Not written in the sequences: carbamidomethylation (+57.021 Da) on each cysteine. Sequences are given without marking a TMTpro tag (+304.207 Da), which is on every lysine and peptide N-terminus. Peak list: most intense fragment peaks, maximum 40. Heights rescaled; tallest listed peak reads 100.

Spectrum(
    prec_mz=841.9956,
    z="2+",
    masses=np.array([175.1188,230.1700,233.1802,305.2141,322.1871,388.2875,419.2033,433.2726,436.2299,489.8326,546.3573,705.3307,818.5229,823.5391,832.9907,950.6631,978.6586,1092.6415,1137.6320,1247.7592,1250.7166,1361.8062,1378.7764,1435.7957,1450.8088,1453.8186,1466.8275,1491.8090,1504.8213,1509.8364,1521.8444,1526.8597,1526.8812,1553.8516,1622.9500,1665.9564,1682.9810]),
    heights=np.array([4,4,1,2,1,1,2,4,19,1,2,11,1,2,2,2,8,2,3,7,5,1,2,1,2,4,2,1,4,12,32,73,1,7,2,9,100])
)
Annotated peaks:
  175.1188 y1 +R
  322.1871 y2 +F
  436.2299 y3 +N
  705.3307 y6 +PGD
  1137.6320 y7 +K
  1250.7166 y8 +L
  433.2726 b1 +Q
  546.3573 b2 +L
  978.6586 b3 +K
  1247.7592 b6 +PGD
  1361.8062 b7 +N
  419.2033 y3-NH3
  950.6631 a3
  832.9907 precursor-H2O^2+
  1682.9810 precursor
  305.2141 whole tag
Proposed sequence: QLKPGDNFR 99%
Molecular formula: C63[13C]14H125N17[15N]4O20
Explained intensity: 51%
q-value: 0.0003
Order not shown by the fragments: P4-D6

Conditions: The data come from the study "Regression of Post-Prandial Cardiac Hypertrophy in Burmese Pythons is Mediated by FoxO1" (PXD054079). Taxon: Python bivittatus. For digestion, trypsin was used. Run on Q Exactive HF-X. Fragments with a clear isotope pattern were recalculated as singly charged ions.